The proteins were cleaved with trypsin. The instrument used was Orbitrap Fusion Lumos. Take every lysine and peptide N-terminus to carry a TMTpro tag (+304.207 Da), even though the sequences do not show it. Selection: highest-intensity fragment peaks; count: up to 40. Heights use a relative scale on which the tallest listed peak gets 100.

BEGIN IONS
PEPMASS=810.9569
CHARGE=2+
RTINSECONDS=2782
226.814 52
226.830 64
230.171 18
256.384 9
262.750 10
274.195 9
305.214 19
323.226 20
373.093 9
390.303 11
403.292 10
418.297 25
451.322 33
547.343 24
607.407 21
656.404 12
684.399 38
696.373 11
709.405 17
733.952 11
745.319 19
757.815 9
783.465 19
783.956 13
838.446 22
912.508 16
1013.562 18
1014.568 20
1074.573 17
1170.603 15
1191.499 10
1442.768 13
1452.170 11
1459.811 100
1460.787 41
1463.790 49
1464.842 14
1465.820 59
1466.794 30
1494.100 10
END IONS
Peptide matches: {"LEHVEEEK": "secure"}
Mods: only the fixed ones; Calculated monoisotopic mass: 1619.9016 Da; Precursor mass error: -1.4 ppm; Precursor neutral mass: 1619.899 Da
Assignments:
b3 684.399
y1 451.322
b1 418.297
b2 547.343
y4 838.446
b4 783.465
whole tag 305.214
y3 709.405
y6 1074.573
b5 912.508
b7 1170.603
a3 656.404
a1 390.303